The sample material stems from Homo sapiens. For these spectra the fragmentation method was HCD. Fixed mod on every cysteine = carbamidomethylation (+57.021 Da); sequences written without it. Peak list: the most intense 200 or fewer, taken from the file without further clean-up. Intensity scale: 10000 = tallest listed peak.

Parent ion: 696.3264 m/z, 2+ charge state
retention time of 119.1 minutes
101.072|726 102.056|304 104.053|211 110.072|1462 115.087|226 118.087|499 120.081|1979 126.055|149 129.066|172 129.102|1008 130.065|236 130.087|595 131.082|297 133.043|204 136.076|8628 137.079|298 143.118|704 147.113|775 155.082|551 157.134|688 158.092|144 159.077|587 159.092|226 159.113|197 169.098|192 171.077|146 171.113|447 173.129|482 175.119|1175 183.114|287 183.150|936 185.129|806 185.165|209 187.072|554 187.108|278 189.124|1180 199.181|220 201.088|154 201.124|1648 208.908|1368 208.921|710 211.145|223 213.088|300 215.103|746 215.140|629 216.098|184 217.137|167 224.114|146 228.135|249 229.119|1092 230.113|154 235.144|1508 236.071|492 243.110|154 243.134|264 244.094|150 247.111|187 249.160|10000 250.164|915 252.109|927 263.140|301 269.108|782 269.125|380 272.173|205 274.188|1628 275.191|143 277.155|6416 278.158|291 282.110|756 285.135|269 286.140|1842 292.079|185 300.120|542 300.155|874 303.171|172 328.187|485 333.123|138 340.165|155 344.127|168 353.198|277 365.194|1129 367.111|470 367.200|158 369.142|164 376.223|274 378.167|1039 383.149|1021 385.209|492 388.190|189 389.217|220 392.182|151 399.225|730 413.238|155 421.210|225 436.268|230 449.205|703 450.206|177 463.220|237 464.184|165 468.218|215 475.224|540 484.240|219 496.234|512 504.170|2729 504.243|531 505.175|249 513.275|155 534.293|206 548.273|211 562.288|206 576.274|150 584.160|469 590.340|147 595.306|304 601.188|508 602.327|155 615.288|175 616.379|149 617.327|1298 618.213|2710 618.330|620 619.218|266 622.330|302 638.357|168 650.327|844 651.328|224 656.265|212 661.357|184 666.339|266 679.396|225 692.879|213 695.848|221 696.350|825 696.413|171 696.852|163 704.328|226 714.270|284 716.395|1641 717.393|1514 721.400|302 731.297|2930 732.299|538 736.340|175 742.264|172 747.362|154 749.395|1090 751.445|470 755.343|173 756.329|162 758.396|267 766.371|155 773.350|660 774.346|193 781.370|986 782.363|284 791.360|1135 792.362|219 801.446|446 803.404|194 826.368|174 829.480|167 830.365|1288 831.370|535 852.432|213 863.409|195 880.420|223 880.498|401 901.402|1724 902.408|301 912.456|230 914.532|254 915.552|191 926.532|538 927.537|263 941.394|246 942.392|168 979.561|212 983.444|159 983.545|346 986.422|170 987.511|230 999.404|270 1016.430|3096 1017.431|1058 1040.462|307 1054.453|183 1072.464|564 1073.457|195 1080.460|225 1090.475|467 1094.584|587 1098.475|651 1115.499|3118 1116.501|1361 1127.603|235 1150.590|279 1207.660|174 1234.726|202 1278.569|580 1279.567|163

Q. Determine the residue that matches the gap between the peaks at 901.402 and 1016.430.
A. Taking the difference yields 115.028, in agreement with aspartate (D), residue mass 115.027.

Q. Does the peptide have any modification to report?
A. No reportable modification.

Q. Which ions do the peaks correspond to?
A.
  236.07 y_2 +CG
  367.11 y_3 +M
  504.17 y_4 +H
  618.21 y_5 +N
  731.30 y_6 +I
  830.37 y_7 +V
  901.40 y_8 +A
  1016.43 y_9 +D
  1115.50 y_10 +V
  1278.57 y_11 +Y
  277.16 b_2 +IY
  376.22 b_3 +V
  562.29 b_5 +DA
  661.36 b_6 +V
  513.28 b_9++ +INH
  601.19 y_5-NH3
  714.27 y_6-NH3
  999.40 y_9-NH3
  1098.48 y_10-NH3
  249.16 a_2
  534.29 a_5
  143.12 AV-CO internal
  159.08 DA-CO internal
  171.11 AV internal
  187.07 DA internal
  187.11 VD-CO internal
  215.10 VD internal
  224.11 NH-CO internal
  228.14 IN internal
  235.14 YV-CO internal
  252.11 NH internal
  263.14 YV internal
  269.11 HM internal
  286.14 VDA internal
  292.08 MC internal
  365.19 INH internal
  378.17 YVD internal
  383.15 NHM internal
  385.21 VDAV internal
  399.23 DAVI internal
  449.21 YVDA internal
  496.23 INHM internal
  104.05 Imm-M
  110.07 Imm-H
  133.04 Imm-C(cam)
  136.08 Imm-Y
  137.08 Imm-Y isotope
  250.16 a_2 isotope
  278.16 b_2 isotope
  450.21 YVDA internal isotope
  505.18 y_4 isotope
  619.22 y_5 isotope
  732.30 y_6 isotope
  831.37 y_7 isotope
  902.41 y_8 isotope
  1017.43 y_9 isotope
  1116.50 y_10 isotope
  1279.57 y_11 isotope

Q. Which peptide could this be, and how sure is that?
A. {"IYVDAVINHMCG": "near certain, 99%"}

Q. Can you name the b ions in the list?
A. b2, b3, b5, b6 and b9.

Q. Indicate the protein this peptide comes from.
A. Pancreatic alpha-amylase (AMY2A, P04746), residues 108 to 119; number of other genes with the same peptide: 3.